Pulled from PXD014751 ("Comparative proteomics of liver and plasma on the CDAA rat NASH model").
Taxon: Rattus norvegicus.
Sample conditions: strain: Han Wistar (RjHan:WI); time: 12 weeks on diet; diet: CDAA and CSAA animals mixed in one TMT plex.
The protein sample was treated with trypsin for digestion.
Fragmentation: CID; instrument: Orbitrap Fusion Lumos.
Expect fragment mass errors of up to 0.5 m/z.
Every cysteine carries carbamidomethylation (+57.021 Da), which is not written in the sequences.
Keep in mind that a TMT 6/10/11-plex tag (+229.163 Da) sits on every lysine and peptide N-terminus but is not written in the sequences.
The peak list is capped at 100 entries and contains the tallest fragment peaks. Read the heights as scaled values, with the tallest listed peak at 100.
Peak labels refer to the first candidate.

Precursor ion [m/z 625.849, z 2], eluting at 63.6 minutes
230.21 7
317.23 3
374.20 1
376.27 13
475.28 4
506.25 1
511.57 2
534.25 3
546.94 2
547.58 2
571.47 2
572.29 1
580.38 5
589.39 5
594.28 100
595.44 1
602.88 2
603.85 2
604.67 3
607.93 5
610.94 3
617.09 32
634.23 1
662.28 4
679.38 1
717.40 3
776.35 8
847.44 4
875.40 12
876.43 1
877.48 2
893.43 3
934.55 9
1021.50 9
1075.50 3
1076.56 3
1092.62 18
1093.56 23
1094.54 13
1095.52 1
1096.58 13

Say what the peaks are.
376.27 y1 +K
475.28 y2 +V
589.39 y3 +N
717.40 y4 +Q
877.48 y5 +C
934.55 y6 +G
317.23 b1 +S
374.20 b2 +G
534.25 b3 +C
662.28 b4 +Q
776.35 b5 +N
875.40 b6 +V
506.25 a3
847.44 a6
617.09 p-H2O++
876.43 b6 M+1

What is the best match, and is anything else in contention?
SGCQNVK (0.99)

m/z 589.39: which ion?
Peak at m/z 589.39, assigned y3: the last 3 residues (NVK), charge 1+.

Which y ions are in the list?
y1, y2, y3, y4, y5 and y6.

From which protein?
2-Hydroxyacid oxidase 1 (Hao1, B0BNF9), residues 347 to 353.

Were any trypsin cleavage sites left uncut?
Zero.